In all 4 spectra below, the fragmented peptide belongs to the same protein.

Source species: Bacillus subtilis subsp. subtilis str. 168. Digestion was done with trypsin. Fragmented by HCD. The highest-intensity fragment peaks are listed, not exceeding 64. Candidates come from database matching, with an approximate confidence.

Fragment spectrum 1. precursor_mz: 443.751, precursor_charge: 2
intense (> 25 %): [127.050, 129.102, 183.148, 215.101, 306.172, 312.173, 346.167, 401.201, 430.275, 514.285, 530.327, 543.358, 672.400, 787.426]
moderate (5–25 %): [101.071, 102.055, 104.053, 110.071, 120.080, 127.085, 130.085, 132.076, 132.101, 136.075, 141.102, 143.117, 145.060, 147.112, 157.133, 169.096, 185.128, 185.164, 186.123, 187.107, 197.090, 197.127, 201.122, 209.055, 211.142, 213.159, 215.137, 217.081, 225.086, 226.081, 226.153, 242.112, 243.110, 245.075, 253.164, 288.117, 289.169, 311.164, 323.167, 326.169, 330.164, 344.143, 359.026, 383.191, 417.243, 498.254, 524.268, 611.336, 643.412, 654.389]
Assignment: VDELGRVV
Confidence: confident
Fragment ions: 430.275: y4, 543.358: y5, 672.400: y6, 787.426: y7, 215.101: b2, 344.143: b3, 654.389: y6-H2O, 197.090: b2-H2O, 187.107: a2, 102.055: immonium E

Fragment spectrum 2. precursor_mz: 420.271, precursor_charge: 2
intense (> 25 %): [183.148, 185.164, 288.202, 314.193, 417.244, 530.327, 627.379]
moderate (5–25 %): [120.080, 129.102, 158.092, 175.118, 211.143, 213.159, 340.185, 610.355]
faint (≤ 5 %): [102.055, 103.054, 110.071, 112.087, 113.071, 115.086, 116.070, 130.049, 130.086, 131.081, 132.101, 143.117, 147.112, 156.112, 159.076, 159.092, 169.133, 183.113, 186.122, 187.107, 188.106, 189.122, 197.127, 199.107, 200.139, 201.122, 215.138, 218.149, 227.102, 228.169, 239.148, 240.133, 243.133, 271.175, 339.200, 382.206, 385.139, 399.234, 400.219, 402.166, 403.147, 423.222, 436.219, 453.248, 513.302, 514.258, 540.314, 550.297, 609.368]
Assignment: VIPIELR
Confidence: confident
Fragment ions: 175.118: y1, 288.202: y2, 417.244: y3, 530.327: y4, 627.379: y5, 314.193: y5²⁺, 213.159: b2, 158.092: y1-NH3, 271.175: y2-NH3, 399.234: y3-H2O, 400.219: y3-NH3, 513.302: y4-NH3, 609.368: y5-H2O, 610.355: y5-NH3, 185.164: a2, 183.148: int. IP-CO, 211.143: int. IP, 215.138: int. IE-CO, 243.133: int. IE, 340.185: int. PIE, 102.055: immonium E, 112.087: immonium R-NH3

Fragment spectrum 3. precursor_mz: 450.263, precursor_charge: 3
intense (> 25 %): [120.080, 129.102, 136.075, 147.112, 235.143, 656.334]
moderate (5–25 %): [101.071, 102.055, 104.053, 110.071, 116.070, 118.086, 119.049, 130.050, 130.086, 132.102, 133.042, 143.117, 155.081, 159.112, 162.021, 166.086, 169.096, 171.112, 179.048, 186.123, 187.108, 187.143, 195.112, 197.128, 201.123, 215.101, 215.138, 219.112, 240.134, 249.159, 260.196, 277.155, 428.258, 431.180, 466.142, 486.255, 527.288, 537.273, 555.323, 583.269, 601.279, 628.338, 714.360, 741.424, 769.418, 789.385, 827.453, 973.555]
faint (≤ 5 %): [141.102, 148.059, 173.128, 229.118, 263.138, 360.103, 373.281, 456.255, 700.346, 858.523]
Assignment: IYVDDEKIILK
Confidence: confident
Fragment ions: 147.112: y1, 260.196: y2, 373.281: y3, 187.143: y3²⁺, 858.523: y7, 973.555: y8, 277.155: b2, 129.102: y1-H2O, 130.086: y1-NH3, 249.159: a2, 360.103: int. DDE, 486.255: int. DEKI, 102.055: immonium E, 136.075: immonium Y

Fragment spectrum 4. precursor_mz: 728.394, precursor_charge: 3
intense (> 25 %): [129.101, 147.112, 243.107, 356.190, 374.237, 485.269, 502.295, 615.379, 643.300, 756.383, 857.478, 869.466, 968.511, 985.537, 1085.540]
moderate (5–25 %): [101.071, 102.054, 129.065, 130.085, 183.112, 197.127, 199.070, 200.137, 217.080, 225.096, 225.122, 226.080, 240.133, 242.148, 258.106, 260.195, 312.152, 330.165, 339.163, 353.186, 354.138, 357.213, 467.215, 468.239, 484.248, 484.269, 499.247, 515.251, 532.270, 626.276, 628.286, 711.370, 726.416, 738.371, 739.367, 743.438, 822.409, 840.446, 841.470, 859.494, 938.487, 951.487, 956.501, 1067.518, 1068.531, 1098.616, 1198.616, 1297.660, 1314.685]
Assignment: KEGAEQIISEIQNQLQNLK
Confidence: confident
Fragment ions: 147.112: y1, 260.195: y2, 374.237: y3, 502.295: y4, 615.379: y5, 743.438: y6, 857.478: y7, 985.537: y8, 1098.616: y9, 1314.685: y11, 643.300: b6, 756.383: b7, 869.466: b8, 956.501: b9, 1085.540: b10, 1198.616: b11, 129.101: y1-H2O, 130.085: y1-NH3, 357.213: y3-NH3, 485.269: y4-NH3, 726.416: y6-NH3, 840.446: y7-NH3, 968.511: y8-NH3, 1297.660: y11-NH3, 240.133: b2-H2O, 626.276: b6-NH3, 738.371: b7-H2O, 938.487: b9-H2O, 841.470: a8, 129.065: int. GA, 199.070: int. SE-H2O, 217.080: int. SE, 242.148: int. QI, 243.107: int. QN, 258.106: int. EQ, 312.152: int. ISE-H2O, 330.165: int. ISE, 356.190: int. IQN, 484.248: int. IQNQ, 484.269: int. EQII, 101.071: immonium Q, 102.054: immonium E

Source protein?
Transition state regulatory protein AbrB (abrB, P08874).

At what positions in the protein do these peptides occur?
VDELGRVV (12-19), VIPIELR (19-25), IYVDDEKIILK (38-48), KEGAEQIISEIQNQLQNLK (78-96).

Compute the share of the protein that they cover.
Coverage = 44/96 residues = 46%.